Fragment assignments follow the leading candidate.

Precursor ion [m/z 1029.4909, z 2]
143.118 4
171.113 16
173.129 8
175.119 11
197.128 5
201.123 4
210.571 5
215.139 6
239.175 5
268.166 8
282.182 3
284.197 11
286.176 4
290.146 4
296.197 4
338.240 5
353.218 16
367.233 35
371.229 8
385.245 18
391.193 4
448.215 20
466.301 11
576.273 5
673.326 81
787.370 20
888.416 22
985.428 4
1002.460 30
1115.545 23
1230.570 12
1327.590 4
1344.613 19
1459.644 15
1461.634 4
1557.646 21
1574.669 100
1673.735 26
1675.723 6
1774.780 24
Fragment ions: y1 +R = 175.119 | y2 +D = 290.146 | y3 +T = 391.193 | y4 +G = 448.215 | y5 +Q = 576.273 | y6 +P = 673.326 | y7 +N = 787.370 | y8 +T = 888.416 | y9 +N = 1002.460 | y10 +L = 1115.545 | y11 +D = 1230.570 | y12 +N = 1344.613 | y13 +D = 1459.644 | y14 +N[Deamidated] = 1574.669 | y15 +V = 1673.735 | y16 +T = 1774.780 | b2 +VA = 171.113 | b3 +I = 284.197 | b4 +T = 385.245 | y9-NH3 = 985.428 | y12-NH3 = 1327.590 | y14-NH3 = 1557.646 | b4-H2O = 367.233 | b5-H2O = 466.301 | a2 = 143.118 | internal TV-CO = 173.129 | internal IT-H2O = 197.128 | internal TV = 201.123 | internal IT = 215.139 | internal AIT-H2O = 268.166 | internal AIT = 286.176
Top candidate: VAITVN[Deamidated]DNDLNTNPQGTDR
Reliability: 0.99
Alternatives: -
Modifications: deamidation on N6 | Molecular formula: C83H136N26O35 | Calculated monoisotopic mass: 2056.9661 Da | Matched intensity: 91% | From protein: Uncharacterized protein (NVIE_016740, A0A060HS03) | Position in protein: 849-867 | Species: Nitrososphaera viennensis | Residues whose order the peaks leave open: V1-A2

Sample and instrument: Sample species: Nitrososphaera viennensis EN76. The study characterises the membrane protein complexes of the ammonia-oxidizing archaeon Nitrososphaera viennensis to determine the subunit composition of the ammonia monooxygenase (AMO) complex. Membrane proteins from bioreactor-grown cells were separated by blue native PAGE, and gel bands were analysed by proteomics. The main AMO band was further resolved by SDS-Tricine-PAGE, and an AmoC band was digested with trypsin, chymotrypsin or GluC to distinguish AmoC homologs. Experimental condition: strain: EN76; material: membrane fraction; medium: freshwater medium with ammonium chloride and pyruvate; setting: continuous bioreactor culture; extract: n-dodecyl-beta-D-maltoside solubilised membrane proteins, gel bands. The protease here was trypsin. Acquisition was done on Q Exactive HF. Fragments with a clear isotope pattern were recalculated as singly charged ions.